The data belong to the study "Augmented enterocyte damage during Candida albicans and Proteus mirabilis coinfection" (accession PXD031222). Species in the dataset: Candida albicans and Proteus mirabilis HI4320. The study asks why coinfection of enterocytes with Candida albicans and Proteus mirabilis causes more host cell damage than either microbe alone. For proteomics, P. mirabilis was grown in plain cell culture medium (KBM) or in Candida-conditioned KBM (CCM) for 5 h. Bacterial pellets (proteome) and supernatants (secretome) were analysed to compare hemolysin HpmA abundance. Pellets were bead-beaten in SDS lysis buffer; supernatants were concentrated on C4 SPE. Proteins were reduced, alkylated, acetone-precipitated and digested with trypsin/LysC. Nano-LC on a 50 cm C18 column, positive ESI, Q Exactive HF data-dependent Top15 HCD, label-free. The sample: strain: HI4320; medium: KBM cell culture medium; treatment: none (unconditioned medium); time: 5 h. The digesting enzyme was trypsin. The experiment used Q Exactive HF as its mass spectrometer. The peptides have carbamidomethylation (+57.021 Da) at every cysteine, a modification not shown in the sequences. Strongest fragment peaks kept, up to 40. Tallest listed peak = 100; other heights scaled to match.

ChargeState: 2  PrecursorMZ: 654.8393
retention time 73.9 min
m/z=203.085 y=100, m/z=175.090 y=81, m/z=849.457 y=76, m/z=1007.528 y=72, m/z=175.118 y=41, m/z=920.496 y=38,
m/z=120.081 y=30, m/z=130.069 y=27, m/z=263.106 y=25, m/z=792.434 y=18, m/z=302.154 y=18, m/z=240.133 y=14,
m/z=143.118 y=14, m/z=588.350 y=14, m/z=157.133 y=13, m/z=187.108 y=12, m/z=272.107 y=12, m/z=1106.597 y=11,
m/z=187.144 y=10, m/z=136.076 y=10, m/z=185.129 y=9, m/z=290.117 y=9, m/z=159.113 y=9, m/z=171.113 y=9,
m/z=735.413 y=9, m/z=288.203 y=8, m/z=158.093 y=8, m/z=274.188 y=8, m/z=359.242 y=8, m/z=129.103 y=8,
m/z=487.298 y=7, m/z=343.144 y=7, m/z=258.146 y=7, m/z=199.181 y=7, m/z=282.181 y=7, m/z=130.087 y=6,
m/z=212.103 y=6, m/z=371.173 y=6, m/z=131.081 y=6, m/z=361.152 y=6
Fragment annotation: 175.118 -> y(1), 288.203 -> y(2), 359.242 -> y(3), 487.298 -> y(4), 588.350 -> y(5), 735.413 -> y(6), 792.434 -> y(7), 849.457 -> y(8), 920.496 -> y(9), 1007.528 -> y(10), 1106.597 -> y(11), 203.085 -> b(2), 302.154 -> b(3), 158.093 -> y(1)-NH3, 371.173 -> b(4)-H2O, 175.090 -> a(2), 143.118 -> internal AV-CO, 157.133 -> internal AL-CO, 159.113 -> internal VS-CO, 171.113 -> internal AV, 185.129 -> internal AL, 187.108 -> internal VS, 240.133 -> internal AVS-H2O, 258.146 -> internal AVS, 120.081 -> Imm-F
Best match: MAVSAGGFTQALR
Assignment confidence: 99%
Other candidates: nothing close
Chemical formula: C56H93N17O17S; Precursor mass error: -1.2 ppm; Matched intensity: 81%; Cleavages seen: 11 of 12; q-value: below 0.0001; Protein: Hydrogenase-4 component B (hyfB, B4EXC6); Organism: Proteus mirabilis; Observed mass: 1307.664 Da